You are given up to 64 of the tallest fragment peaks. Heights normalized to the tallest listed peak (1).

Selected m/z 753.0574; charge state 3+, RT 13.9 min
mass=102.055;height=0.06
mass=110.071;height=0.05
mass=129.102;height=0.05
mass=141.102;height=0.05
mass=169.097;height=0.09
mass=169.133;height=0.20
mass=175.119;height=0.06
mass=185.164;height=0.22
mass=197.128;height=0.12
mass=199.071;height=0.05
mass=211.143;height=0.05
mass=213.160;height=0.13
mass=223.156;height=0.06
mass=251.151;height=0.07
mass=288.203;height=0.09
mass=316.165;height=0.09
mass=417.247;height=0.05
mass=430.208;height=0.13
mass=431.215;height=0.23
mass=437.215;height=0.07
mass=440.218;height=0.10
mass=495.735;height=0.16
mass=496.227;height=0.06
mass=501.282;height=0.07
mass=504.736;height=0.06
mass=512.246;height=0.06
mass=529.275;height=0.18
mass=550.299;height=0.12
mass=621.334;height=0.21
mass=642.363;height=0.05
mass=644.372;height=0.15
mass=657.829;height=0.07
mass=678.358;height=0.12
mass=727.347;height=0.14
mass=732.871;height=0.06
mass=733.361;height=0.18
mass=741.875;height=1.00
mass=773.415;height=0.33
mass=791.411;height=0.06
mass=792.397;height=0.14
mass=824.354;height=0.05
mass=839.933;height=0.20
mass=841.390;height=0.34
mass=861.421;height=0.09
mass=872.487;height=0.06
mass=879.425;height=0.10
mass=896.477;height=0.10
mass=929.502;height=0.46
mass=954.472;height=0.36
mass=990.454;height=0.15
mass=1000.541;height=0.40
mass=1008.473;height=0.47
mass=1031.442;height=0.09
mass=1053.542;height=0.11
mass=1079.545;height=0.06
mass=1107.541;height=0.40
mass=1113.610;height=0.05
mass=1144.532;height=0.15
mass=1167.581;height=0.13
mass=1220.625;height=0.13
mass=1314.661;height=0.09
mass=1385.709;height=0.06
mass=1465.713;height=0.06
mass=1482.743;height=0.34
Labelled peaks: 929.50 y(8), 1000.54 y(9), 773.42 y(6), 185.16 a(2), 644.37 y(5), 1144.53 b(10), 213.16 b(2), 288.20 y(2), 1079.55 y(19)^2, 872.49 y(7), 175.12 y(1), 102.06 imm E, 417.25 y(3)
Potential peptides:
1. VLDEDSKEDLLAGVENLEIR (99%)
Modifications: none | Bonds covered: 11 of 19 | Observed mass: 2256.150 Da | Stretches of unproven order: D3-L10, N16-L17

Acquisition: Sample details: material: cells. Peptides were produced with trypsin as the protease. Run on Orbitrap Fusion Lumos.